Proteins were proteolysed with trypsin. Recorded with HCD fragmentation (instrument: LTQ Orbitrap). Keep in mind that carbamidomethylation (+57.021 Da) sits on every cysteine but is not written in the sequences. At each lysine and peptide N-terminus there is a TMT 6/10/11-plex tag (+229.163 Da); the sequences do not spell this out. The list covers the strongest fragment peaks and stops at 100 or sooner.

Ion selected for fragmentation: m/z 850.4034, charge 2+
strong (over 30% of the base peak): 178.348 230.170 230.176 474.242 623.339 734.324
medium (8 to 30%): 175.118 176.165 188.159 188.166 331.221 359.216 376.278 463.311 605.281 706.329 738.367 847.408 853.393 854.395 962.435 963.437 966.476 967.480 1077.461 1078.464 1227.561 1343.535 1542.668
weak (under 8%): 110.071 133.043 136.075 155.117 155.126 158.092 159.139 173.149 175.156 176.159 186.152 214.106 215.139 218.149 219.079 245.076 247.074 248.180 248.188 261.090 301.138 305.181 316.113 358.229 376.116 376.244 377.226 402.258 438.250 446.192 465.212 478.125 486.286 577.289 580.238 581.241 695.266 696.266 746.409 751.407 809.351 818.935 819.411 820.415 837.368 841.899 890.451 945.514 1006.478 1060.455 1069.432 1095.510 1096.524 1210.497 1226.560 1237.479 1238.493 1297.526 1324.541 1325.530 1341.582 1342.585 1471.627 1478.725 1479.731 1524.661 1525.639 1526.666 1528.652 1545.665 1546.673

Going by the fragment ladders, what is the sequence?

Given a precursor m/z of 850.4034 and a charge of 2+, the neutral mass equals 1698.792 Da.

y ions read from the C-terminal end; the starting point is water plus a proton (19.018):
y1 376.278: +357.260 = K(+229.16)
y2 463.311: +87.033 = S
y3 623.339: +160.028 = C(+57.02)
y4 738.367: +115.028 = D
y5 853.393: +115.026 = D
y6 966.476: +113.083 = L/I
y8 1226.560: +260.084 = maybe E + M; order not shown
y9 1341.582: +115.022 = D
Between the last y ion and the whole peptide (MH+): 358.22 = E with the terminal +229.16

b series, N-terminal residue first, counted from a proton (1.007):
b1 359.216: +358.209 = E with the terminal +229.16
b2 474.242: +115.026 = D
b3 605.281: +131.039 = M
b4 734.324: +129.043 = E
b5 847.408: +113.084 = L/I
b6 962.435: +115.027 = D
b7 1077.461: +115.026 = D
End of the b ladder to MH+ - H2O: 604.33 = unidentified residues

With a calculated mass of 1698.785 Da, EDMELDDCSK is the matched peptide. Note that the steps do not separate L from I.

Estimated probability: 0.90
Assigned peaks:
imm(C(cam)) 133.043
cleaved tag 230.170
a1 331.221
b1 359.216
DME internal 376.116
y1 376.278
y2 463.311
b2 474.242
DDCS internal 478.125
a3 577.289
b3 605.281
y3 623.339
a4 706.329
b4 734.324
y4 738.367
a5 819.411
b5 847.408
y5 853.393
b6 962.435
y6 966.476
b7 1077.461
y8 1226.560
y9 1341.582